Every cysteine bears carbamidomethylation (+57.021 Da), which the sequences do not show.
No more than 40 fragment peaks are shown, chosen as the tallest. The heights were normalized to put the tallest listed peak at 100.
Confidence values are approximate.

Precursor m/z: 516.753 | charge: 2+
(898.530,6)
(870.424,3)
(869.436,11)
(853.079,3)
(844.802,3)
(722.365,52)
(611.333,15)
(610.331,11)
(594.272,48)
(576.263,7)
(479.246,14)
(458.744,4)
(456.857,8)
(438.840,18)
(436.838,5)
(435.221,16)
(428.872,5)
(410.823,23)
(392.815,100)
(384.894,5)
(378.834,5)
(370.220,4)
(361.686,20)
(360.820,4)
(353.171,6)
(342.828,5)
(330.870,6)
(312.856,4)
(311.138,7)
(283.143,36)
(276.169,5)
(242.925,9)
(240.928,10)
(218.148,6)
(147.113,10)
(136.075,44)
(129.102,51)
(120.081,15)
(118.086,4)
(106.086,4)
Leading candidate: YFKN[Deamidated]SSSAK
ID confidence: 0.99
PTMs: deamidation on N4 | Explained intensity: 57% | Cleavages seen: 6 of 8 | Source protein: Versican core protein (VCAN, P13611) | Location: 3366-3374 | Taxon: Homo sapiens | Residues the ladder does not order: none
Identified fragments: imm. F = 120.081; y1-H2O = 129.102; imm. Y = 136.075; y1 = 147.113; y2 = 218.148; int. FK = 276.169; a2 = 283.143; b2 = 311.138; y7-NH3^2 = 353.171; y7^2 = 361.686; y8^2 = 435.221; y5 = 479.246; y6-H2O = 576.263; y6 = 594.272; y7 = 722.365; y8 = 869.436

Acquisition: The sample originates from Homo sapiens. Proteolysis was carried out with trypsin. Peptide fragmentation: HCD.